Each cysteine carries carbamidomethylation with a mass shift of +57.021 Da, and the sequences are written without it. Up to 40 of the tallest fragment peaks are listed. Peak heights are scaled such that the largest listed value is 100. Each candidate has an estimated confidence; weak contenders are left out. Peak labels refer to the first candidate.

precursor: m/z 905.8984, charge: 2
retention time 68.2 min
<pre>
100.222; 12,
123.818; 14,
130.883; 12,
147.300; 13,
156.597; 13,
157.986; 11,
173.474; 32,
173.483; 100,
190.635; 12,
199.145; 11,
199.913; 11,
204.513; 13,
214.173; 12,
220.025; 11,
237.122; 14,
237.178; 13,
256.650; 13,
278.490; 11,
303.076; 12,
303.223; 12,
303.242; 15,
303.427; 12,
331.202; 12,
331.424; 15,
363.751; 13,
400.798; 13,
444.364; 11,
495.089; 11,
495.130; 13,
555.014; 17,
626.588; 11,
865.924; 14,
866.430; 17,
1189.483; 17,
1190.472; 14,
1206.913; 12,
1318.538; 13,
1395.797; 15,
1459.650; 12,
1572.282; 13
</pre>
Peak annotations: {"b(2)": 199.145, "y(10)": 1189.483, "y(11)": 1318.538}
Potential peptides:
1. VVFFEGNYSEYDADR [possible]
Precursor neutral mass: 1809.782 Da

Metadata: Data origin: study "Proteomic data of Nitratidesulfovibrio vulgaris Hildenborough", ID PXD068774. The sample is from Nitratidesulfovibrio vulgaris str. Hildenborough. The study examines how the sulfonamide antibiotic sulfamethoxazole (SMX) affects the physiology and proteome of the sulfate-reducing bacterium Nitratidesulfovibrio vulgaris Hildenborough, which transforms SMX anaerobically. Triplicate cultures grown on hydrogen plus acetate with sulfate, with or without 100 µM SMX, and SMX cultures grown with lactate and sulfate were harvested in stationary phase for label-free shotgun proteomics. Conditions of this sample: strain: Hildenborough DSM 644; material: whole cell pellet; treatment: no sulfamethoxazole; dose: 0 µM; medium: hydrogen, acetate, sulfate; time: day 31, late stationary phase; extract: tryptic digest of crude extract. Cleavage enzyme: trypsin. Mass spectrometer Orbitrap Fusion, fragmentation HCD.